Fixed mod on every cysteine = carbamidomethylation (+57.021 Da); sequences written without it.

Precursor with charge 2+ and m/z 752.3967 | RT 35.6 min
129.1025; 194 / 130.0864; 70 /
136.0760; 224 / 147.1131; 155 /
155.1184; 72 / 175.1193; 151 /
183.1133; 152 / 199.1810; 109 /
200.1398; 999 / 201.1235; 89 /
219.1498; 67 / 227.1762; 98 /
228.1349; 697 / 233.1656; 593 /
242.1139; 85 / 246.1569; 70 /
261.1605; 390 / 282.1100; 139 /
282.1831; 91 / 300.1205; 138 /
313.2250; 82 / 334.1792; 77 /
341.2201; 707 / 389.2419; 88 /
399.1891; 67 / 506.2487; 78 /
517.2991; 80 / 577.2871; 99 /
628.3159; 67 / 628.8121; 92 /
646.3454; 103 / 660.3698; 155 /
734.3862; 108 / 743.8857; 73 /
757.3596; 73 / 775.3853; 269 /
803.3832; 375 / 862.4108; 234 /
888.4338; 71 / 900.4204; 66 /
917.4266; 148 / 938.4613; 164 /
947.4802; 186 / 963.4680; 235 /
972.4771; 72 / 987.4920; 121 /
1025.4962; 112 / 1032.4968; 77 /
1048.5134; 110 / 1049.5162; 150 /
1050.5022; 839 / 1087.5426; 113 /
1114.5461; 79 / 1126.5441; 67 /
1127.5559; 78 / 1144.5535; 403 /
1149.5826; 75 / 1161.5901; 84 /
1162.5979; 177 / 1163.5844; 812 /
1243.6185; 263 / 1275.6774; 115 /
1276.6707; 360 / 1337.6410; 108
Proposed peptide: NLLLSTSEEQIEK (confidence 99%)
Calculated mass: 1502.7828 Da
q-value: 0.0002
Protein match: Interferon alpha/beta receptor 1 (IFNAR1, P17181)
Organism: Homo sapiens
Residues whose order the peaks leave open: N1-L2, I11-E12
Annotation:
129.1025: y1-H2O
130.0864: y1-NH3
147.1131: y1
183.1133: LS-H2O internal
199.1810: LL-CO internal
200.1398: a2
201.1235: LS internal
227.1762: LL internal
228.1349: b2
313.2250: a3
341.2201: b3
389.2419: y3
517.2991: y4
646.3454: y5
743.8857: precursor-NH3(2+)
775.3853: y6
862.4108: y7
963.4680: y8
987.4920: b9
1032.4968: y9-H2O
1050.5022: y9
1163.5844: y10
1276.6707: y11

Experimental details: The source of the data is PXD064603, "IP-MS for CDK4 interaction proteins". Source species: Homo sapiens. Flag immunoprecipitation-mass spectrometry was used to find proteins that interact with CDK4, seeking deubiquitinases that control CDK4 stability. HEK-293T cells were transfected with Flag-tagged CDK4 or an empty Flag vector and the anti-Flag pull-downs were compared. Sample conditions: strain: HEK-293T; material: cells; genotype: Flag empty vector; treatment: anti-Flag immunoprecipitation; time: 48 h after transfection; extract: Flag M2-agarose pull-down, SDS-PAGE. Digested with trypsin. These are HCD spectra acquired on Orbitrap Fusion Lumos.